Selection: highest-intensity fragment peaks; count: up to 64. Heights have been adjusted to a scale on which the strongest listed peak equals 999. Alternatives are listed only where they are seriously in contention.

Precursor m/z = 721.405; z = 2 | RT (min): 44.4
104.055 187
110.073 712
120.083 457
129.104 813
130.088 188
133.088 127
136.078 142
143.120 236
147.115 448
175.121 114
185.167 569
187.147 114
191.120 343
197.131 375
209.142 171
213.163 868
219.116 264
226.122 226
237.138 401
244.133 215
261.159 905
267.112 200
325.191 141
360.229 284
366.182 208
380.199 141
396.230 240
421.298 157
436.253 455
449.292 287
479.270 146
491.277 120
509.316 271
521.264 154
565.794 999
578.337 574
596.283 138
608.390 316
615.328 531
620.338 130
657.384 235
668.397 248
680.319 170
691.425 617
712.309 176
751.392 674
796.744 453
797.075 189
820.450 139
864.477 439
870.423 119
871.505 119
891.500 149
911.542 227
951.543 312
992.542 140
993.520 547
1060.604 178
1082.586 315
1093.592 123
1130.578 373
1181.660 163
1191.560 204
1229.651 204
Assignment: IVVHELPYMVNK
Probability: 99%
Modifications: none
Calculated monoisotopic mass: 1440.7799 Da
Matched intensity: 65%
Bond coverage: 9 of 11
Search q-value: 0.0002
Protein match: DNA gyrase subunit A (gyrA, A0AAW9K1X2)
Residues: 259-270
Species: Carnobacterium maltaromaticum
Precursor neutral mass: 1440.795 Da
Residues whose order the peaks leave open: I1-V2, P7-Y8
Fragment assignments: [(104.06, "immonium M"), (110.07, "immonium H"), (129.10, "y1-H2O"), (130.09, "y1-NH3"), (136.08, "immonium Y"), (147.12, "y1"), (185.17, "a2"), (209.14, "VH-CO internal"), (213.16, "b2"), (237.14, "VH internal"), (244.13, "y2-NH3"), (261.16, "y2"), (267.11, "HE internal"), (360.23, "y3"), (366.18, "VHE internal"), (380.20, "HEL internal"), (421.30, "a4"), (449.29, "b4"), (479.27, "VHEL internal"), (491.28, "y4"), (565.79, "y9(2+)"), (578.34, "b5"), (615.33, "y10(2+)"), (691.43, "b6"), (751.39, "y6"), (864.48, "y7"), (951.54, "b8"), (993.52, "y8"), (1082.59, "b9"), (1130.58, "y9"), (1181.66, "b10"), (1229.65, "y10")]

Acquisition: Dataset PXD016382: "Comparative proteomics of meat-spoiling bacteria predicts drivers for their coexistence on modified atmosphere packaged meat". Experimental condition: material: bacterial cells; medium: meat simulation medium; time: exponential growth phase. Enzymatic digestion was performed using trypsin. Instrument: Q Exactive HF-X (fragmentation by HCD).